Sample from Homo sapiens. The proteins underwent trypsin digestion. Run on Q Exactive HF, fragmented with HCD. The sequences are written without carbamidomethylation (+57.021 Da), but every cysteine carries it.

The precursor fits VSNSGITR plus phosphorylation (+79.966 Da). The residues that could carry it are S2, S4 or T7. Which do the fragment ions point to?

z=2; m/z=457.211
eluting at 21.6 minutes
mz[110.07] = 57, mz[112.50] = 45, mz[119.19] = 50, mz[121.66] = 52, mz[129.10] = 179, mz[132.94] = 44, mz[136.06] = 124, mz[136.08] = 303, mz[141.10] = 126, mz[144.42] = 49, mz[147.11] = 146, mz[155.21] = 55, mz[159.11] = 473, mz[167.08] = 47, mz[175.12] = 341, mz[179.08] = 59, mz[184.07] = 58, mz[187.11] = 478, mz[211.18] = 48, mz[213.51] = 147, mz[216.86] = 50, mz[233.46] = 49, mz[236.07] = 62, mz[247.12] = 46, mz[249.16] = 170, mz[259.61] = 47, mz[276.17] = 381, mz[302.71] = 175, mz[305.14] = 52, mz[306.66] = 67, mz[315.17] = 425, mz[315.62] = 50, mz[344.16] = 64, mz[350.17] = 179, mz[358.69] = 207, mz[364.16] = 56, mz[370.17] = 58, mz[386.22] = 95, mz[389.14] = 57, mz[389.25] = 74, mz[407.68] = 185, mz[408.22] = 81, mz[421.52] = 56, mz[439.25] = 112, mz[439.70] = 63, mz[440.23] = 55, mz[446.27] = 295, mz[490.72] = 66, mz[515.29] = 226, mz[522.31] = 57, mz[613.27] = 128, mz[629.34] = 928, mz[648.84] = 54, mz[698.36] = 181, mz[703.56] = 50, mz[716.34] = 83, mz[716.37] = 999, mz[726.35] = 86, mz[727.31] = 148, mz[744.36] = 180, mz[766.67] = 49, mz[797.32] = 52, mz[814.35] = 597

Agreement with b(2) at 187.11, y(5) at 613.27 and y(6) at 727.31 is found for S4 but not for S2. The assignment to S4 agrees with y(2) at 276.17, y(3) at 389.25 and y(4) at 446.27, while the assignment to T7 does not. Modification site S4, peptide VSNS[Phospho]GITR.

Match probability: 99%
Assigned peaks:
y(7)-H3PO4 716.37
y(6)-H3PO4 629.34
y(7) 814.35
b(2) 187.11
a(2) 159.11
y(6)-H3PO4^2 315.17
y(2) 276.17
y(1) 175.12
y(4) 446.27
y(5)-H3PO4 515.29
y(7)-H3PO4^2 358.69
y(7)^2 407.68
y(6) 727.31
y(5) 613.27
precursor-H3PO4^2 408.22
y(3) 389.25
b(4)-H3PO4 370.17
y(6)^2 364.16
y(7)-NH3 797.32